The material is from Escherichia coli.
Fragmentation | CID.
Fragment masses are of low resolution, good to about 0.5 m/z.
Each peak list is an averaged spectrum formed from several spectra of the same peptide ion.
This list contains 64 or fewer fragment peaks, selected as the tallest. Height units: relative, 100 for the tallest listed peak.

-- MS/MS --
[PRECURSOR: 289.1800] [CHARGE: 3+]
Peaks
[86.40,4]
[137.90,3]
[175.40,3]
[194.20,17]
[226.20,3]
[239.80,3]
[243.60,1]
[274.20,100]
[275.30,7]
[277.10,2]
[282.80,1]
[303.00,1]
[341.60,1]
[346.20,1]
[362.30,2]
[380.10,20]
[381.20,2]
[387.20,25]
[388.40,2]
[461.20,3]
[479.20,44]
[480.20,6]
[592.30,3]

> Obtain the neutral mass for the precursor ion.
First m/z − 1.00728, then × 3: 864.518 Da.

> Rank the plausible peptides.
HIEVIVR
Reliability: 98%

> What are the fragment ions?
274.20 y2
387.20 y3
194.20 y3++
380.10 b3
479.20 b4
592.30 b5
461.20 b4-H2O
381.20 b3 isotope
388.40 y3 isotope
480.20 b4 isotope

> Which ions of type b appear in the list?
b3, b4 and b5.

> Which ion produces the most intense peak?
Ion: y2. m/z: 274.20. Corresponds to the last 2 residues (VR), charge 1+.

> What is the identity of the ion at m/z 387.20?
What appears at m/z 387.20 is y3, namely the last 3 residues (IVR), charge 1+.